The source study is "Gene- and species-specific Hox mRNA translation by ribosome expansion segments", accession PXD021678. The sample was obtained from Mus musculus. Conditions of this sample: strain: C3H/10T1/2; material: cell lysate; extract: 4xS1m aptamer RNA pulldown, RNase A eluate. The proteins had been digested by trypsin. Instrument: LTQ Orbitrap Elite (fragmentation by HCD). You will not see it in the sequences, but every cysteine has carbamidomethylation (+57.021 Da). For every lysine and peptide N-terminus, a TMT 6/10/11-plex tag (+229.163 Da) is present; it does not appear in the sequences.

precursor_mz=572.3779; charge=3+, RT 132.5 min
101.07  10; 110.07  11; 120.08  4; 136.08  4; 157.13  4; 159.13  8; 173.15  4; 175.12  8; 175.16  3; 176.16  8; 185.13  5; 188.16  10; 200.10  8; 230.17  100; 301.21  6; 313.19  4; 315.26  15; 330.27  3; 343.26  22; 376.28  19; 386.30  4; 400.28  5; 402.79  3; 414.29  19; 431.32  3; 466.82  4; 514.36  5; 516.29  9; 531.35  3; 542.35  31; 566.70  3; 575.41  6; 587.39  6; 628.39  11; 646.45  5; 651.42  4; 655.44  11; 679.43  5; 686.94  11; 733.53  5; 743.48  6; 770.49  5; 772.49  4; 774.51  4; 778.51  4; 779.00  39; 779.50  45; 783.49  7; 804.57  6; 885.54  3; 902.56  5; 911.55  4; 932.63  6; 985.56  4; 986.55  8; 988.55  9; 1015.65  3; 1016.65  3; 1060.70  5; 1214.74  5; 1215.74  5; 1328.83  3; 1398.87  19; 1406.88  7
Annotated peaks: Imm-Q = 101.07 | intact tag = 230.17 | internal AQI = 313.19 | a(1) = 315.26 | b(1) = 343.26 | y(1) = 376.28 | a(2) = 386.30 | y(3)^2 = 402.79 | b(2) = 414.29 | y(4)^2 = 466.82 | a(3) = 514.36 | b(3) = 542.35 | parent-NH3^3 = 566.70 | y(6)^2 = 587.39 | y(7)^2 = 651.42 | b(4) = 655.44 | y(8)^2 = 686.94 | y(2) = 733.53 | b(5) = 783.49 | y(3) = 804.57 | b(6) = 911.55 | y(4) = 932.63 | y(5) = 1060.70
Suggested sequence: LAQIQQAKK (secure)
Modified residues: only the fixed ones | Elemental formula: C69[13C]12H142N17[15N]3O19 | Share of listed intensity explained: 49% | Bond coverage: 8 of 8 | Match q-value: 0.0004 | From protein: Double-stranded RNA-binding protein Staufen homolog 1 (Stau1, Q9Z108) | Location: 201-209 | Protein's organism: Mus musculus